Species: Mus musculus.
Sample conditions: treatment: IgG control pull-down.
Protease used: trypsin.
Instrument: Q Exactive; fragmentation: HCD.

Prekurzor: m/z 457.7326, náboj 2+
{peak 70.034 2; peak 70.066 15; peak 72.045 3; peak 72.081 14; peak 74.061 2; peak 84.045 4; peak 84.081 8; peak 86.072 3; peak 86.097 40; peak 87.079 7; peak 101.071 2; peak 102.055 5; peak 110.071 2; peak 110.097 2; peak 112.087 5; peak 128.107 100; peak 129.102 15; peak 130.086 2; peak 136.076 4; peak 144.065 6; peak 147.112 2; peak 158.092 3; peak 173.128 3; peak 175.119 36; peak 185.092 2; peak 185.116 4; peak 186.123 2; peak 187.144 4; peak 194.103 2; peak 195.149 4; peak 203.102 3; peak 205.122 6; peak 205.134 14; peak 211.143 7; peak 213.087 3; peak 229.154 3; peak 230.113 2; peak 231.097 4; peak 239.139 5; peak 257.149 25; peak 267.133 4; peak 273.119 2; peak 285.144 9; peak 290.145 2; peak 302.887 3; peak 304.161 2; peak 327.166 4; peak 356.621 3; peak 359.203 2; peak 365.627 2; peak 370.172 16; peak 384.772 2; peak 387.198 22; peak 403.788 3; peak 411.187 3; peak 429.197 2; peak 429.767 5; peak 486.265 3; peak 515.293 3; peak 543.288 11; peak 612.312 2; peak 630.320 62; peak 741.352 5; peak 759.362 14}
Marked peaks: 175.119 [y1] | 290.145 [y2] | 387.198 [y3] | 486.265 [y4] | 543.288 [y5] | 630.320 [y6] | 759.362 [y7] | 285.144 [b2] | 429.197 [b4] | 158.092 [y1-NH3] | 273.119 [y2-NH3] | 370.172 [y3-NH3] | 612.312 [y6-H2O] | 741.352 [y7-H2O] | 267.133 [b2-H2O] | 411.187 [b4-H2O] | 128.107 [a1] | 257.149 [a2] | 185.092 [int. PD-CO] | 213.087 [int. PD] | 70.066 [imm(P)] | 72.081 [imm(V)] | 84.045 [imm(E-H2O)] | 86.097 [imm(L/I)] | 102.055 [imm(E)] | 112.087 [imm(R-NH3)]
Proposed peptide: (ac)-LESGVPDR
Confidence: 0.90
Not ruled out: none in contention
Modifications: acetylation on the N-terminus
Theoretical neutral mass: 913.4505 Da
Error: +0.1 ppm
Matched intensity: 73%
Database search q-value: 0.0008
Source protein: Igk protein (Igk, Q58EU8)
Order not shown by the fragments: none